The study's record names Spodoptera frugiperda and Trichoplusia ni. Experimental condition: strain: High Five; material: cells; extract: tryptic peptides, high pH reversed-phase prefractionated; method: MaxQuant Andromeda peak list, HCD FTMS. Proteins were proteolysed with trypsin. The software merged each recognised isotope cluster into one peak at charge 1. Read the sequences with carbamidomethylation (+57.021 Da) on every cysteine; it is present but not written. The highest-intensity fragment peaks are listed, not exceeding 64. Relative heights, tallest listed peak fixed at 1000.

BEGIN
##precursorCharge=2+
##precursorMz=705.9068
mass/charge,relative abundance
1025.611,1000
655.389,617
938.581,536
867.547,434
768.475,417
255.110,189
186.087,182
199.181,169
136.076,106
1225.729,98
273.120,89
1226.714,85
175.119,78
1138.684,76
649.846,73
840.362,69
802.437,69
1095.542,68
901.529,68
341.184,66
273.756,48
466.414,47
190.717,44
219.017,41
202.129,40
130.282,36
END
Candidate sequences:
- GQSLSAVLPQAALR, confident
PTMs: none
Molecular formula: C61H107N19O19
Calculated mass: 1409.7991 Da
Intensity explained: 77%
Cleavages seen: 8 of 13
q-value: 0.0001
Protein: RecQ-like DNA helicase BLM (LOC113503569, A0A7E5WL32)
Position in protein: 1176-1189
Peak labels:
y10	1025.61
y6	655.39
y9	938.58
y8	867.55
y7	768.48
b3-H2O	255.11
b2	186.09
y12	1225.73
b3	273.12
y1	175.12